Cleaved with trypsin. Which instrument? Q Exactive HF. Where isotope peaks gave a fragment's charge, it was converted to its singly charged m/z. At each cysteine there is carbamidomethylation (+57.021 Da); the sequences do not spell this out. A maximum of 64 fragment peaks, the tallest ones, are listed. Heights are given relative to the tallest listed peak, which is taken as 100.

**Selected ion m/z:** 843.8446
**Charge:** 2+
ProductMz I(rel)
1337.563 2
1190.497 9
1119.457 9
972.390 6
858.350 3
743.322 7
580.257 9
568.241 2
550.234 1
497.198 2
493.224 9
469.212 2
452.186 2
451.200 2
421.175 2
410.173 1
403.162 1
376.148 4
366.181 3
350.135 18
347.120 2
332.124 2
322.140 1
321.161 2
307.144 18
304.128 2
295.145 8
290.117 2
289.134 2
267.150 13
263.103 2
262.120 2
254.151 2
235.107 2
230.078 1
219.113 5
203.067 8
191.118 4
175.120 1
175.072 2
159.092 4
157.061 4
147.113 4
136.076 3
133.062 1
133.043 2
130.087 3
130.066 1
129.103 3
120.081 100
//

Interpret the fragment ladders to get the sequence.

The precursor sits at m/z 843.8446 with charge 2+, so the neutral mass is 1685.675 Da.

y ladder, read from the C-terminal end, beginning with water plus a proton (19.018):
y1 147.113: +128.095 = K
y2 307.144: +160.031 = C(+57.02)
y3 493.224: +186.080 = W
y4 580.257: +87.033 = S
y5 743.322: +163.065 = Y
y6 858.350: +115.028 = D
y7 972.390: +114.040 = N
y8 1119.457: +147.067 = F
y9 1190.497: +71.040 = A
y10 1337.563: +147.066 = F
From the final y ion to the whole peptide (MH+): 349.12 = a gap of unknown composition

b ions, from the N-terminus, starting at a proton (1.007):
b2 203.067: +202.060 = a gap that may be A + M, or D + S (this step gives no order)
b3 350.135: +147.068 = F
b5 568.241: +218.106 = a gap that may be A + F (this step gives no order)

From these steps alone: [gap 202.060]FFAFNDYSWCK.

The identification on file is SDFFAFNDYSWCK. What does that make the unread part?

202.060 Da is SD, whose residues add up to 202.059.
Peptide mass: 1685.682 Da (calculated).

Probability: 0.99
Assigned peaks: 120.081: immonium F | 129.103: y1-H2O | 130.087: y1-NH3 | 133.043: immonium C(cam) | 136.076: immonium Y | 147.113: y1 | 159.092: immonium W | 175.072: a2 | 191.118: int FA-CO | 203.067: b2 | 219.113: int FA | 230.078: int ND | 235.107: int DF-CO | 262.120: int FN | 263.103: int DF | 267.150: int FF-CO | 289.134: y2-H2O | 290.117: y2-NH3 | 295.145: int FF | 307.144: y2 | 322.140: a3 | 332.124: b3-H2O | 347.120: int WC | 350.135: b3 | 366.181: int FFA | 410.173: int DFF | 493.224: y3 | 550.234: b5-H2O | 568.241: b5 | 580.257: y4 | 743.322: y5 | 858.350: y6 | 972.390: y7 | 1119.457: y8 | 1190.497: y9 | 1337.563: y10